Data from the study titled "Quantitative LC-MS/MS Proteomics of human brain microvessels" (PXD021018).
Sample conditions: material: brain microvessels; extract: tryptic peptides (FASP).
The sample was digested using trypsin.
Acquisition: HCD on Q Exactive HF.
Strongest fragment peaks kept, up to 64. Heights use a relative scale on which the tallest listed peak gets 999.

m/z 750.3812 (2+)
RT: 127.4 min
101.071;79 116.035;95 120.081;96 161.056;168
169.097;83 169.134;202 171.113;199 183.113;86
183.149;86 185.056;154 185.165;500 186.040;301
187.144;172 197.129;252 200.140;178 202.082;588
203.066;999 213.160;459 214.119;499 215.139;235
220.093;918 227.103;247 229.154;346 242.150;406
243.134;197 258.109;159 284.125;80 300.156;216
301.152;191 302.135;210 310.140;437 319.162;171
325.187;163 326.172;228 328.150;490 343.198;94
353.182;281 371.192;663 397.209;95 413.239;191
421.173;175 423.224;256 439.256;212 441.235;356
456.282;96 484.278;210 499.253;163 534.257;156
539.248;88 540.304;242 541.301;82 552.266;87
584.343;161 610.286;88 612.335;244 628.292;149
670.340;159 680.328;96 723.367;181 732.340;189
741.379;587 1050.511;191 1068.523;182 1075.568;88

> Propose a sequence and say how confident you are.
AGLELGAEPETIVNS
Confidence: firm

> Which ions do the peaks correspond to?
y2-NH3 203.066, y2 220.093, b4 371.192, y2-H2O 202.082, b8 741.379, int(PET) 328.150, int(PET-H2O) 310.140, b3 242.150, int(PETI) 441.235, b4-H2O 353.182, b7 612.335, int(PETIV) 540.304, int(GLE) 300.156, b5 484.278, y3-NH3 302.135, b11-H2O 1050.511, int(GLEL) 413.239, y3-H2O 301.152, b11 1068.523, b8-H2O 723.367, y3 319.162, a7 584.343, int(GAE) 258.109, a5 456.282, a4 343.198, b6 541.301, a2 101.071

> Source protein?
Nidogen-2 (NID2, Q14112), residues 1169 to 1183.